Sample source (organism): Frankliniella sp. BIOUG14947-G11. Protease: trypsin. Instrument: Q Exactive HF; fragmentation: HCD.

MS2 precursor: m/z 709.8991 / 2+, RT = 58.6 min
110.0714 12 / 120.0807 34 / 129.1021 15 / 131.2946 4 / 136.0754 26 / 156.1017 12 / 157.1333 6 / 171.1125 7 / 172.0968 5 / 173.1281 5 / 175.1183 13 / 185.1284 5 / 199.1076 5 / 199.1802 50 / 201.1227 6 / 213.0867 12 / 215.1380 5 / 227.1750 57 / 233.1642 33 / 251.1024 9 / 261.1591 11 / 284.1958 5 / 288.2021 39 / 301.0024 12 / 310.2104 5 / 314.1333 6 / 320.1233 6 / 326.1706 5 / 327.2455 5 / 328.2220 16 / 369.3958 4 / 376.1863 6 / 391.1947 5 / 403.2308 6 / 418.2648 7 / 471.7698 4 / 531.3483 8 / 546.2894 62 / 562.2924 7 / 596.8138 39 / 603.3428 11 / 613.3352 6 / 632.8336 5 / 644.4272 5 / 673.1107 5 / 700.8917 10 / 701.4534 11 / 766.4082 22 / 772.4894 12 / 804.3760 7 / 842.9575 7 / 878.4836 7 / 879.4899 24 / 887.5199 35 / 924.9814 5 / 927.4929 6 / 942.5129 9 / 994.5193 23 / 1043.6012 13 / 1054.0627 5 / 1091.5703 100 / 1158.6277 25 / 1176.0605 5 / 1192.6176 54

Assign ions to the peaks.
175.1183,y1 +R
288.2021,y2 +L
403.2308,y3 +D
603.3428,y4 +K(+72.02)
766.4082,y5 +Y
879.4899,y6 +I
994.5193,y7 +D
1091.5703,y8 +P
546.2894,y8++
1192.6176,y9 +T
596.8138,y9++
227.1750,b2 +LI
328.2220,b3 +T
310.2104,b3-H2O
199.1802,a2
700.8917,precursor-H2O++
171.1125,int. TP-CO
199.1076,int. TP
213.0867,int. PD
215.1380,int. IT
314.1333,int. TPD
326.1706,int. PDI
804.3760,int. PDIYK(+72.02)D
136.0754,Y immonium

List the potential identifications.
LITPDIYK(+72.02)DLR
Confidence: highly likely

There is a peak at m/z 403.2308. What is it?
The ion at m/z 403.2308 is y3, corresponding to the last 3 residues (DLR), charge 1+.

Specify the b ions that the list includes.
b2 and b3.

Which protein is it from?
Fatty acid synthase (LOC127751615, A0A9C6X906, Frankliniella occidentalis), residues 999 to 1009; it is shared, with other genes numbering 1.

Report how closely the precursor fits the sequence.
The calculated m/z is 709.8981, so the error is +1.4 ppm.